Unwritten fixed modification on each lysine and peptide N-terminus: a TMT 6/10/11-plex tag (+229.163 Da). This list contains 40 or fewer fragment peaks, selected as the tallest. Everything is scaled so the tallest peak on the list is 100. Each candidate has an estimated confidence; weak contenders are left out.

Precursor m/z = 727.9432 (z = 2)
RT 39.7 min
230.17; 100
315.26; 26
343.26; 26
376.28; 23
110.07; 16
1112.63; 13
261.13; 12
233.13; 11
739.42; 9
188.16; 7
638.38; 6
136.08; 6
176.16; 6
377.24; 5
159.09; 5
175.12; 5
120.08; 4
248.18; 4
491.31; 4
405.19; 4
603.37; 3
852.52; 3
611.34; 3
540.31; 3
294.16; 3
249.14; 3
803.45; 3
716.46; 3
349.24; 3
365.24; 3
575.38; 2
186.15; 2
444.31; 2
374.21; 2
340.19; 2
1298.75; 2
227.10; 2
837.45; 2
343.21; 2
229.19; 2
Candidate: LPYITFDK
Confidence: very high, 99%
Lower-ranked matches: nothing close
Mods: only the fixed ones; Elemental formula: C65[13C]8H113N11[15N]2O17; Intensity explained: 67%; Bond coverage: 6 of 7
Assigned peaks: 120.08 is F immonium | 136.08 is Y immonium | 230.17 is tag ion | 315.26 is a1 | 343.26 is b1 | 374.21 is int. PYI | 376.28 is y1 | 491.31 is y2 | 575.38 is a3 | 603.37 is b3 | 638.38 is y3 | 716.46 is b4 | 739.42 is y4 | 852.52 is y5 | 1112.63 is y7

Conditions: The protease used was trypsin. Ion dissociation was performed by HCD.